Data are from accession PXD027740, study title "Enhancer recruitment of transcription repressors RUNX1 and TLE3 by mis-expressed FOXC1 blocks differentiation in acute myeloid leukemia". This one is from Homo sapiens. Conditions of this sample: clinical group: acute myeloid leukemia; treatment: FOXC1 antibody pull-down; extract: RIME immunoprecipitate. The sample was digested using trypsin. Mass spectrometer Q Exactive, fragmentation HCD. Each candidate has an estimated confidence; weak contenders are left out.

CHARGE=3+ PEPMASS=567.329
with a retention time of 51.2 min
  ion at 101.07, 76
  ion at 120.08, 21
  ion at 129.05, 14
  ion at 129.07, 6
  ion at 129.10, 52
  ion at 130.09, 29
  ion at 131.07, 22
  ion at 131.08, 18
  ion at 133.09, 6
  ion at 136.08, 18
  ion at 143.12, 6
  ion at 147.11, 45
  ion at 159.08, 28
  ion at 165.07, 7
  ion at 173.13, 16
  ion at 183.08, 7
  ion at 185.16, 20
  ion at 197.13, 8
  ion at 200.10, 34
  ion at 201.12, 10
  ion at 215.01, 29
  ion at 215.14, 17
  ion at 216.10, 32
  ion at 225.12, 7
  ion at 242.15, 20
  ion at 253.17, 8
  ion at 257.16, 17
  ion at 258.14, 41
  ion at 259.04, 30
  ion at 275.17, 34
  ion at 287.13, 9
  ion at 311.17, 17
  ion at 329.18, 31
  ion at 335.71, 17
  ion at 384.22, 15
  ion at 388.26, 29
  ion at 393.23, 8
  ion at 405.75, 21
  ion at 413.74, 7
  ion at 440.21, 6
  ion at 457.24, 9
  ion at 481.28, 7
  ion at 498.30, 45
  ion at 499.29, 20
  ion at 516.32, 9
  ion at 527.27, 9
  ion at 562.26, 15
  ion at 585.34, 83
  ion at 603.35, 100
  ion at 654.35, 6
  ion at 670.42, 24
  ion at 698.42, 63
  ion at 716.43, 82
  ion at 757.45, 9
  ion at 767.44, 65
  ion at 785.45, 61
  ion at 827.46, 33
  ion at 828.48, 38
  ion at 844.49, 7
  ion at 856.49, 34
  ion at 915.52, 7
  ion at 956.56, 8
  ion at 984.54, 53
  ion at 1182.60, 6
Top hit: IRIDSLSAQLSQLQK (99%)
Modified residues: none
Formula: C73H130N22O24
Calculated monoisotopic mass: 1698.9628 Da
Explained intensity: 77%
From protein: Prelamin-A/C (LMNA, P02545)
Location: 297-311
Neutral mass: 1698.965 Da
Order not fixed by the main ion series: I1-D4
Explained peaks:
101.07	immonium Q
129.10	y1-H2O
130.09	y1-NH3
131.08	int(SA-CO)
147.11	y1
159.08	int(SA)
173.13	int(SL-CO)
200.10	int(AQ)
201.12	int(SL)
216.10	int(SQ)
242.15	int(QL)
253.17	b2-NH3
257.16	y2-H2O
258.14	y2-NH3
275.17	y2
287.13	int(SAQ)
311.17	int(QLS-H2O)
329.18	int(QLS)
384.22	b7-H2O++
388.26	y3
393.23	b7++
413.74	y7-H2O++
457.24	int(QLSQ)
481.28	b4-NH3
498.30	b4
516.32	y4
585.34	b5
603.35	y5
670.42	a6
698.42	b6
716.43	y6
767.44	b7-H2O
785.45	b7
827.46	y7-NH3
844.49	y7
856.49	b8
915.52	y8
956.56	a9
984.54	b9